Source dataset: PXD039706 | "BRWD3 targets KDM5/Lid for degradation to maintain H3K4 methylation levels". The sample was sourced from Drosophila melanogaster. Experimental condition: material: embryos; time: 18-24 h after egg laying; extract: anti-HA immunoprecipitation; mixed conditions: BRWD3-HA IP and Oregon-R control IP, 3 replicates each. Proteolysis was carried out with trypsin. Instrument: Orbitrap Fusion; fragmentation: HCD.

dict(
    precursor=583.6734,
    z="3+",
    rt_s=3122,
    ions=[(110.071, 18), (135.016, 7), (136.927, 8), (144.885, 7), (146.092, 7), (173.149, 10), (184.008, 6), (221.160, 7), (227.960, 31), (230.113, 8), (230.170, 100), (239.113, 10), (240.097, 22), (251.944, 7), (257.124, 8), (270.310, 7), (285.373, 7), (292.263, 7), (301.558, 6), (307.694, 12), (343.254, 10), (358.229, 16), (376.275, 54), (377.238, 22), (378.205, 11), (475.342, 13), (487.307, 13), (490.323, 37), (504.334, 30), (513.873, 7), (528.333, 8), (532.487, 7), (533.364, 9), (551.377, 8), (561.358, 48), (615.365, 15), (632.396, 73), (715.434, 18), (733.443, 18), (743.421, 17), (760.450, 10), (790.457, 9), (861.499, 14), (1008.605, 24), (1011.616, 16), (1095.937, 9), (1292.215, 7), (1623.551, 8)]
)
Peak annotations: 376.275 y1 | 504.334 y2 | 760.450 y4 | 377.238 b1 | 490.323 b2 | 561.358 b3 | 632.396 b4 | 733.443 b5 | 861.499 b6 | 487.307 y2-NH3 | 615.365 y3-NH3 | 743.421 y4-NH3 | 715.434 b5-H2O | 533.364 a3 | 230.113 int. TQ | 257.124 int. QQ | 230.170 cleaved tag
Match: [TMT6plex]-FIAATQQQQQK[TMT6plex] - 99%
PTMs: a TMT 6/10/11-plex tag on the N-terminus and a TMT 6/10/11-plex tag on K11
Chemical formula: C72[13C]8H131N19[15N]2O22
Calculated monoisotopic mass: 1747.9987 Da
Error: -0.2 ppm
Share of listed intensity explained: 60%
Cleavages seen: 9 of 10
Measured neutral mass: 1747.998 Da
Residues whose order the peaks leave open: none